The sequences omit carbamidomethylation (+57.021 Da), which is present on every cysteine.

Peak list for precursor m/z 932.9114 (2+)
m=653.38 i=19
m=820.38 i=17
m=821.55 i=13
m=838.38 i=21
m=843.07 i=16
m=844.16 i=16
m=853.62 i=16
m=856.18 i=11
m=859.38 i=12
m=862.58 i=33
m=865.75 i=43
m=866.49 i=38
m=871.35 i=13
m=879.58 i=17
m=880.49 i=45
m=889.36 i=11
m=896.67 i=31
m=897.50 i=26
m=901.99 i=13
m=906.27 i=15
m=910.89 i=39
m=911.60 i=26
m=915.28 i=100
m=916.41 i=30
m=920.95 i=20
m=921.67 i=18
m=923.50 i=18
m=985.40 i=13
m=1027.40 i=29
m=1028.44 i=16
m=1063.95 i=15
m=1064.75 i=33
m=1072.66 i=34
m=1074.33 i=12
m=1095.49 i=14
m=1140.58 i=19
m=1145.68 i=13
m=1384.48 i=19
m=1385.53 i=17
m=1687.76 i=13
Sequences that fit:
1. FTTMPFLFCNVNDVC [0.90]
PTMs: only the fixed ones
Monoisotopic mass: 1863.7994 Da
Bond coverage: 5 of 14
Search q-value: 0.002
Precursor neutral mass: 1863.808 Da
Residues the ladder does not order: F1-M4, P5-F6, N10-C15
Annotation:
y7+	880.49
y8+	1027.40
y9+	1140.58
y11+	1384.48
b7+	838.38
b8+	985.40
b9+	1145.68
b7-H2O+	820.38
y8+ isotope	1028.44
y11+ isotope	1385.53

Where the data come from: Sample species: Homo sapiens. Experimental condition: material: epiretinal membrane; clinical group: idiopathic epiretinal membrane. Peptides were produced with trypsin as the protease. The instrument in this experiment was Orbitrap Fusion; ions were fragmented by CID. Expect fragment mass errors of up to 0.5 m/z.